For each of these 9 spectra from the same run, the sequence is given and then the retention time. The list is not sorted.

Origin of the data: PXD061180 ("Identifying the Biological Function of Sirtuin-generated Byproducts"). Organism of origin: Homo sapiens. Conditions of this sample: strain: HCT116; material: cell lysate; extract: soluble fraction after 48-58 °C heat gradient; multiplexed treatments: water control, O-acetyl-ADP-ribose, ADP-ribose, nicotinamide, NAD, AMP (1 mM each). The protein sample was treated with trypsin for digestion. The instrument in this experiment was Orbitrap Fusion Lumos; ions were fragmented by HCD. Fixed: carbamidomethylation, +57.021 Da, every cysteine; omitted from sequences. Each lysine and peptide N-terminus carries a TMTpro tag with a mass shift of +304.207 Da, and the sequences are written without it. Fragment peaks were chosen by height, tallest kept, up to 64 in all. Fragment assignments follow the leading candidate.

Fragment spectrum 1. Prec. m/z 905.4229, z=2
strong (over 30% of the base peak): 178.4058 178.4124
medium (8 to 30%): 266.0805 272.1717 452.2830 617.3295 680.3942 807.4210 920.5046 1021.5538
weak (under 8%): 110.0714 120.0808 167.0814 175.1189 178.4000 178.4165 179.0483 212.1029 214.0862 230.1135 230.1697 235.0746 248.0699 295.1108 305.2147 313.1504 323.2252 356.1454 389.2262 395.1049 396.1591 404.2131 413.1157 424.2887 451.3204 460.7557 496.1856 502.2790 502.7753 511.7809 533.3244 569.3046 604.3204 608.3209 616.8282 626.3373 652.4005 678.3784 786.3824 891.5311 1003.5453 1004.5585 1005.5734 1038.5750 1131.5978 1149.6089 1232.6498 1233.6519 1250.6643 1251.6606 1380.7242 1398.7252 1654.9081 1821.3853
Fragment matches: imm. F = 120.0808, y1 = 179.0483, y2-H2O = 248.0699, y2 = 266.0805, cleaved tag = 305.2147, int. PEE = 356.1454, y3-H2O = 395.1049, int. TFM[Oxidation] = 396.1591, y3 = 413.1157, a1 = 424.2887, b1 = 452.2830, y4-CH4SO = 496.1856, b3 = 678.3784, b4 = 807.4210, b5 = 920.5046, b6-H2O = 1003.5453, b6 = 1021.5538, b7-H2O = 1131.5978, b7 = 1149.6089, b8-H2O = 1232.6498, b8 = 1250.6643
Putative IDs:
* FPEELTQTFM[Oxidation]SC (99%)
Elution time: 78.9 minutes

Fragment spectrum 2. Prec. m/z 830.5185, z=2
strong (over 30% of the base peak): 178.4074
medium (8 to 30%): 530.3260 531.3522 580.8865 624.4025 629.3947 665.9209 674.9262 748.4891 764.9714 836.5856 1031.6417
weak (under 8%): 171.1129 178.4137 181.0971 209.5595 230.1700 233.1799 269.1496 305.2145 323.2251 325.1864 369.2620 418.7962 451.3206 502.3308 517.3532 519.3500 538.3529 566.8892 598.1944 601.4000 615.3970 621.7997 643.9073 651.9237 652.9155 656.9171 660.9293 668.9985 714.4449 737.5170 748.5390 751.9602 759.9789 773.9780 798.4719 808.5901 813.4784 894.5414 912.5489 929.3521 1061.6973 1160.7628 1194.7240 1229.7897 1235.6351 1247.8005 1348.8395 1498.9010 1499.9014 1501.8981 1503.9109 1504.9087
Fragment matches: cleaved tag = 305.2145, int. QVP = 325.1864, y1 = 451.3206, a2 = 502.3308, b2 = 530.3260, y2 = 538.3529, a3 = 601.4000, b3 = 629.3947, y4 = 748.4891, b5 = 813.4784, b6-H2O = 894.5414, b6 = 912.5489, y7 = 1031.6417
Putative IDs:
* PQVPSVPISK (99%)
Elution time: 46.9 minutes

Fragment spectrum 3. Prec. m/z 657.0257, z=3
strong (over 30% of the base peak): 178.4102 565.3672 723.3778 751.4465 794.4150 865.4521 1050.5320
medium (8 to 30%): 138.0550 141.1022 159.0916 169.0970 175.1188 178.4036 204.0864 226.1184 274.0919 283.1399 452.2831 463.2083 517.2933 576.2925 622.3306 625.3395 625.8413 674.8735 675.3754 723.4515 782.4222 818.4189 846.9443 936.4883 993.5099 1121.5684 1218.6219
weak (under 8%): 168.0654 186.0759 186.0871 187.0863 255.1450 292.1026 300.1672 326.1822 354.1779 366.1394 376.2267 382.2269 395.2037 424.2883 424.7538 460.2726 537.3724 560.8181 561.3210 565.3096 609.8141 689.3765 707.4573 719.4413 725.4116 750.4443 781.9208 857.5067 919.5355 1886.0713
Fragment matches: int. PA-CO = 141.1022, imm. W = 159.0916, int. PA = 169.0970, y1 = 175.1188, int. AGG = 186.0871, int. PAG = 226.1184, int. PAGG = 283.1399, int. PAGGA = 354.1779, y3 = 395.2037, a1 = 424.2883, b1 = 452.2831, a2 = 537.3724, y5 = 565.3096, b2 = 565.3672, y14²⁺ = 609.8141, y6 = 622.3306, y7 = 723.3778, a3 = 723.4515, b3 = 751.4465, y8 = 794.4150, y9 = 865.4521, b5 = 919.5355, y10 = 936.4883, y11 = 993.5099, y12 = 1050.5320, y13 = 1121.5684, y14 = 1218.6219
Putative IDs:
* FLWPAGGAAATGGLGYR (99%)
Elution time: 81.1 minutes

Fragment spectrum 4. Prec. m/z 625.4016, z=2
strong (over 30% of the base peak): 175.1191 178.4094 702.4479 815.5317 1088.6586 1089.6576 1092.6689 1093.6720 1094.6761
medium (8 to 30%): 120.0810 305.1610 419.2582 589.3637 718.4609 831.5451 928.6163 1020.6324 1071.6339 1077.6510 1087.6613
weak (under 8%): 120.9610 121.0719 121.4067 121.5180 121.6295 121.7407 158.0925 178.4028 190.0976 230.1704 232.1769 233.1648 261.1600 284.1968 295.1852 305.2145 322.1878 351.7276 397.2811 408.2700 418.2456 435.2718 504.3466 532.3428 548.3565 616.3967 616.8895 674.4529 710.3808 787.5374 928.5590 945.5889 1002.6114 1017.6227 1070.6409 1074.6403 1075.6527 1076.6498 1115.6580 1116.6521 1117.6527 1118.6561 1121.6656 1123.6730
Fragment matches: imm. F = 120.0810, y1-NH3 = 158.0925, y1 = 175.1191, int. LGL = 284.1968, y2-NH3 = 305.1610, cleaved tag = 305.2145, y2 = 322.1878, int. LGLI = 397.2811, y3-NH3 = 418.2456, b1 = 419.2582, y3 = 435.2718, a2 = 504.3466, b2 = 532.3428, y4 = 548.3565, b3 = 589.3637, parent-H2O²⁺ = 616.3967, parent-NH3²⁺ = 616.8895, a4 = 674.4529, b4 = 702.4479, y6 = 718.4609, a5 = 787.5374, b5 = 815.5317, y7 = 831.5451, b6 = 928.6163
Putative IDs:
* NLGLIIFR (99%)
Elution time: 83.8 minutes

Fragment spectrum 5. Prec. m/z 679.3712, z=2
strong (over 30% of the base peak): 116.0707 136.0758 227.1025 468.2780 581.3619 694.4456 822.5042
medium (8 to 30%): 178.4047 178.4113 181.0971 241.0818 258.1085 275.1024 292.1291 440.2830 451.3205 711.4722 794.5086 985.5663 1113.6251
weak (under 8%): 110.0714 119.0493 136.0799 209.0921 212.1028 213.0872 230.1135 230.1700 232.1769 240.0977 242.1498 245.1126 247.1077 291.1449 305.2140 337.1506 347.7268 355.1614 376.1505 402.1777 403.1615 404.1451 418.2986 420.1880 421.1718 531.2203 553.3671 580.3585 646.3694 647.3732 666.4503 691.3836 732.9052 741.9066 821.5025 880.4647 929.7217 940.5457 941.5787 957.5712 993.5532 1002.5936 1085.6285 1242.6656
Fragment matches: y1 = 116.0707, imm. Y = 136.0758, y2-H2O = 227.1025, int. QE-CO = 230.1135, int. QE-H2O = 240.0977, int. LQ = 242.1498, y2 = 245.1126, int. QE = 258.1085, int. QY = 292.1291, cleaved tag = 305.2140, y3-H2O = 355.1614, int. YQE-H2O = 403.1615, int. QYQ = 420.1880, int. YQE = 421.1718, a1 = 440.2830, b1 = 468.2780, a2 = 553.3671, b2 = 581.3619, a3 = 666.4503, b3 = 694.4456, a4 = 794.5086, b4 = 822.5042, a5 = 957.5712, b5 = 985.5663, a6 = 1085.6285, b6 = 1113.6251, b7 = 1242.6656
Putative IDs:
* YLLQYQEP (99%)
Elution time: 53.6 minutes

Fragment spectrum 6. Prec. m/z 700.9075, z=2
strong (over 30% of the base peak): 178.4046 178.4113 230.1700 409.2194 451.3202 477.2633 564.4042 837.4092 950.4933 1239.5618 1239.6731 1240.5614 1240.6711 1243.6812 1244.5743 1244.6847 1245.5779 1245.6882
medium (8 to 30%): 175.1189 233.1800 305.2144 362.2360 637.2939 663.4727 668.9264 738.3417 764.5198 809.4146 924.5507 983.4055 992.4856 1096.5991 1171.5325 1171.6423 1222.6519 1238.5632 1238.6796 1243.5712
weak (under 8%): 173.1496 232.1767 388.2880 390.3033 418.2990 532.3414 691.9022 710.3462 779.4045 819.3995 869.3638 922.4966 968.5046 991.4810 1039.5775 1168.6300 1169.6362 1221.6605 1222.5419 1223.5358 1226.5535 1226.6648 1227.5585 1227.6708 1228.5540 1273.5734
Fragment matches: cleaved tag = 305.2144, b1 = 362.2360, y1 = 451.3202, b2 = 477.2633, y2 = 564.4042, b3 = 637.2939, y3 = 663.4727, parent-H2O²⁺ = 691.9022, a4 = 710.3462, b4 = 738.3417, y4 = 764.5198, a5 = 809.4146, b5-H2O = 819.3995, b5 = 837.4092, a6 = 922.4966, y5 = 924.5507, b6 = 950.4933, y6 = 1039.5775
Putative IDs:
* GDCTVLK (99%)
Elution time: 18.2 minutes

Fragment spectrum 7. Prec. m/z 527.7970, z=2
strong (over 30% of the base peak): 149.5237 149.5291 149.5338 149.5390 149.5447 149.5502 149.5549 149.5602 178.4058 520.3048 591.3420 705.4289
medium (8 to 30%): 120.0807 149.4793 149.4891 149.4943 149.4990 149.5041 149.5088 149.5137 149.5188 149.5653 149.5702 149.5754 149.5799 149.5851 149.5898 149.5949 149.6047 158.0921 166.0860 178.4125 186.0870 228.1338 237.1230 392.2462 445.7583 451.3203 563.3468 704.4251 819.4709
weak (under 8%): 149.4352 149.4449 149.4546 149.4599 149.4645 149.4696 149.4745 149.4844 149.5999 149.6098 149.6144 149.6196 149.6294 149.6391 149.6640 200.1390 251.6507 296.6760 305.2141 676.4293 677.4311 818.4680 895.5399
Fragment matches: imm. F = 120.0807, y1 = 166.0860, y2 = 237.1230, cleaved tag = 305.2141, b1 = 392.2462, b2 = 520.3048, a3 = 563.3468, b3 = 591.3420, a4 = 676.4293, b4 = 704.4251, b5 = 818.4680
Putative IDs:
* SQALNAF (98%)
Elution time: 35.9 minutes

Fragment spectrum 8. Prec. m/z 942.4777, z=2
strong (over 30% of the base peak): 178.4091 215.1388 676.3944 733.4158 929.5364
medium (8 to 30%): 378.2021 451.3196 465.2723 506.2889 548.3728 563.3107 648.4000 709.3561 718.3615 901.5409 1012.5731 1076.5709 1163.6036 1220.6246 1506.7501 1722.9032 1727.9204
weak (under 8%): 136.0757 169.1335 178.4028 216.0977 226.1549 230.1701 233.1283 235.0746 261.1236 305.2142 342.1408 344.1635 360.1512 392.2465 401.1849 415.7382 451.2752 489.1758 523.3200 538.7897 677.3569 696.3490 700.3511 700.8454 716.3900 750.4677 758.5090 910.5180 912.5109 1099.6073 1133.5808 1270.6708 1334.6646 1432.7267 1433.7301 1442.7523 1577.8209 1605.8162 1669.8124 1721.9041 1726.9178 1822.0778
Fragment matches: imm. Y = 136.0757, y2 = 215.1388, int. NT = 216.0977, int. YP-CO = 233.1283, int. M[Oxidation]S = 235.0746, int. YP = 261.1236, cleaved tag = 305.2142, int. PVM[Oxidation] = 344.1635, int. SGNT = 360.1512, y3 = 378.2021, b1 = 392.2465, int. GPVM[Oxidation] = 401.1849, b2 = 506.2889, b3 = 563.3107, a4 = 648.4000, b4 = 676.3944, b5-NH3 = 716.3900, b5 = 733.4158, a7 = 901.5409, b7-NH3 = 912.5109, b7 = 929.5364, b8-CH4SO = 1012.5731, b8 = 1076.5709, b9-CH4SO = 1099.6073, b9 = 1163.6036, b10 = 1220.6246, b11-CH4SO = 1270.6708, b11 = 1334.6646, b13-CH4SO = 1442.7523, b13 = 1506.7501, b14-CH4SO = 1605.8162, b14 = 1669.8124
Putative IDs:
* SNGLGPVM[Oxidation]SGNTAYPV (99%)
Elution time: 42.8 minutes

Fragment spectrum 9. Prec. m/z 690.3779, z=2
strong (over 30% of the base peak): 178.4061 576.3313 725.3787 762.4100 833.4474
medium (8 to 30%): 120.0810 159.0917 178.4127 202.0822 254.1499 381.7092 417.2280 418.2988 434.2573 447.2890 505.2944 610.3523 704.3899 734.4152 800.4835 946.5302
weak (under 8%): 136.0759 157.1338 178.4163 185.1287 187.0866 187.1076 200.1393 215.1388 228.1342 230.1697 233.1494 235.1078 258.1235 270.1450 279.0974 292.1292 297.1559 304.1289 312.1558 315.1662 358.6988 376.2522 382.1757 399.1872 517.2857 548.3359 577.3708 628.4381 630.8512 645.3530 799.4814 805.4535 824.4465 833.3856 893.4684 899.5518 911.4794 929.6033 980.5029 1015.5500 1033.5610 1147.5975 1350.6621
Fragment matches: imm. W = 159.0917, y2-H2O = 215.1388, y2 = 233.1494, int. ISN-H2O = 297.1559, int. ISN = 315.1662, b1 = 434.2573, b2 = 505.2944, a3 = 548.3359, b3 = 576.3313, a4 = 734.4152, b4 = 762.4100, a5 = 805.4535, b5 = 833.4474, b6 = 946.5302, b7-H2O = 1015.5500, b7 = 1033.5610, b8 = 1147.5975
Putative IDs:
* EAAWAISNLT (99%)
Elution time: 70.1 minutes